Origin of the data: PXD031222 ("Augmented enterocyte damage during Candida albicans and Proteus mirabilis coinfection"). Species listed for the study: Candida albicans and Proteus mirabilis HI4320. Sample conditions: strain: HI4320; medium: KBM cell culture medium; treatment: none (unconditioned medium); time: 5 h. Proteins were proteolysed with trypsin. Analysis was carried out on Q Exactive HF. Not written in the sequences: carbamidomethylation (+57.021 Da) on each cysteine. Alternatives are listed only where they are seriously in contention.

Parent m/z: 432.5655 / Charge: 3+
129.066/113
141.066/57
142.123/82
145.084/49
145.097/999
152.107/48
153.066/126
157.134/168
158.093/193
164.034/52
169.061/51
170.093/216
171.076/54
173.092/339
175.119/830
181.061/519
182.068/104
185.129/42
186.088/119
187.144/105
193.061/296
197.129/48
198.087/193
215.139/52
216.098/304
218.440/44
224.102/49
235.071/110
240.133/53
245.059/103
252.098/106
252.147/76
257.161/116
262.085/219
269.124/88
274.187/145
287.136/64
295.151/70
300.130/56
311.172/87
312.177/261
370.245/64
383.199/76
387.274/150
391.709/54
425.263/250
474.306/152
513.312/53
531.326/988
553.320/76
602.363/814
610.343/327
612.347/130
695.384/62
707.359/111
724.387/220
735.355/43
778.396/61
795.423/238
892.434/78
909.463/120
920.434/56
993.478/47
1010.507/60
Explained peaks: 145.097 [a2]; 158.093 [y1-NH3]; 173.092 [b2]; 175.119 [y1]; 269.124 [int TNA-H2O]; 287.136 [int TNA]; 295.151 [y2-NH3]; 300.130 [int NAN]; 312.177 [y2]; 425.263 [y3]; 553.320 [y4]; 610.343 [y5]; 707.359 [y6-NH3]; 724.387 [y6]; 778.396 [y7-NH3]; 795.423 [y7]; 892.434 [y8-NH3]; 909.463 [y8]; 993.478 [y9-NH3]; 1010.507 [y9]
Shortlist:
1) TAITNANGQIHR | near certain, 99%
Modifications: none
Elemental formula: C53H90N20O18
Precursor mass error: +0.4 ppm
Matched intensity: 41%
Bond coverage: 10 of 11
Protein: Small ribosomal subunit protein bS6 (rpsF, B4F275)
Protein positions: 27-38
Taxon: Proteus mirabilis
Neutral mass: 1294.675 Da
Order not shown by the fragments: T1-A2
Another precursor seems to contribute: NM[+15.9949]AGSLVR (2+), giving 262.085 [b2]; 274.187 [y2]; 387.274 [y3]; 474.306 [y4]; 531.326 [y5]; 602.363 [y6]